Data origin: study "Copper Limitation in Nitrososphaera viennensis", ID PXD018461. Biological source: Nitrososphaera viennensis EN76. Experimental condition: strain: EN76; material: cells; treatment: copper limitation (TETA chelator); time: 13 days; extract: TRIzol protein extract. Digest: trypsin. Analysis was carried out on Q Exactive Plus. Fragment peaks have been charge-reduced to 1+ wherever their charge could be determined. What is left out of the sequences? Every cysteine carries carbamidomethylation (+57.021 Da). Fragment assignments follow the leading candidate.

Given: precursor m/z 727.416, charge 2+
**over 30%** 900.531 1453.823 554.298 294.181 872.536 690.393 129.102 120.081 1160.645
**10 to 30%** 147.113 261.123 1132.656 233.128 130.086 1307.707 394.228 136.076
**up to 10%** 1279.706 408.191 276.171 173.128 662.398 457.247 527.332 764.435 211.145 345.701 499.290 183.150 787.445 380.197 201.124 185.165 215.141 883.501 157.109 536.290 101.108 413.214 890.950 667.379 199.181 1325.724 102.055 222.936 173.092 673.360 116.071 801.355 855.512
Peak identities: y1 (147.11), y2 (294.18), y3 (457.25), y4 (554.30), y5 (667.38), y6 (764.44), b5 (527.33), b6 (690.39), b6^2 (345.70), b7 (787.45), b7^2 (394.23), b8 (900.53), b9^2 (499.29), b10 (1160.65), b11 (1307.71), y1-H2O (129.10), y1-NH3 (130.09), y2-H2O (276.17), y4-H2O (536.29), y11-H2O (1279.71), b6-NH3 (673.36), b8-NH3 (883.50), a6 (662.40), a8 (872.54), a10 (1132.66), precursor (1453.82), int VT-CO (173.13), int PL-CO (183.15), int VT (201.12), int PL (211.15), int TL (215.14), int YP-CO (233.13), int YP (261.12), int PYF (408.19), immonium K (101.11), immonium F (120.08), immonium Y (136.08)
Sequences that fit:
#1 RGVTLYPLPYFK (confidence 99%)
Explained intensity: 98%
Neutral mass: 1452.817 Da